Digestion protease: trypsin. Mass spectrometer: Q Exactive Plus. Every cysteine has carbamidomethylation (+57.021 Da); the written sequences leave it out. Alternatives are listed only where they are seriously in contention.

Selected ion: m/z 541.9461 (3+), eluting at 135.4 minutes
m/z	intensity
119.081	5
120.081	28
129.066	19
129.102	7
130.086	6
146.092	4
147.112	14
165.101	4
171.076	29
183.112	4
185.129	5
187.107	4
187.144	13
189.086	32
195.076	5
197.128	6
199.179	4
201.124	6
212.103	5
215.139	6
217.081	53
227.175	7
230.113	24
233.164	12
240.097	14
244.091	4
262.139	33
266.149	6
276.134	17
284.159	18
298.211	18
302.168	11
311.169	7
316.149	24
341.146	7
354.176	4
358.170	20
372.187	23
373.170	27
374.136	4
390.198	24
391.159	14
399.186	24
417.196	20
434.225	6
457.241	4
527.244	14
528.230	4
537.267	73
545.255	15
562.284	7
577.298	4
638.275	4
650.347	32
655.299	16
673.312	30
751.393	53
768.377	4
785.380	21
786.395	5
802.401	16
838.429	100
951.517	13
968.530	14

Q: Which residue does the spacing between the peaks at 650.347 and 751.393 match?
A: Here the gap is 101.046, a match for threonine (T) with its residue mass of 101.048.

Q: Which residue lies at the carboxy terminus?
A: Lysine (K)

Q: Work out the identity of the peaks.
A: y1 = 147.112, y2 = 262.139, y3 = 390.198, y4 = 537.267, y5 = 650.347, y6 = 751.393, y7 = 838.429, y8 = 951.517, b2 = 217.081, b3 = 316.149, b4 = 417.196, b5 = 545.255, b6 = 673.312, b7 = 786.395, y1-H2O = 129.102, y1-NH3 = 130.086, y3-H2O = 372.187, y3-NH3 = 373.170, b4-H2O = 399.186, b5-H2O = 527.244, b5-NH3 = 528.230, b6-H2O = 655.299, a2 = 189.086, int(VT-H2O) = 183.112, int(TL-CO) = 187.144, int(TL-H2O) = 197.128, int(VT) = 201.124, int(TQ-H2O) = 212.103, int(TL) = 215.139, int(TQ) = 230.113, int(QD) = 244.091, int(FQ) = 276.134, int(LST-H2O) = 284.159, int(LST) = 302.168, int(TQQ) = 358.170, int(FQD) = 391.159, int(VTQQ) = 457.241, Imm-F = 120.081

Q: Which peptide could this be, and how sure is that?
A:
* TDVTQQLSTLFQDK - 99%

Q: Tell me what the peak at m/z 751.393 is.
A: Ion y6 is the peak at m/z 751.393: the last 6 residues (TLFQDK), charge 1+.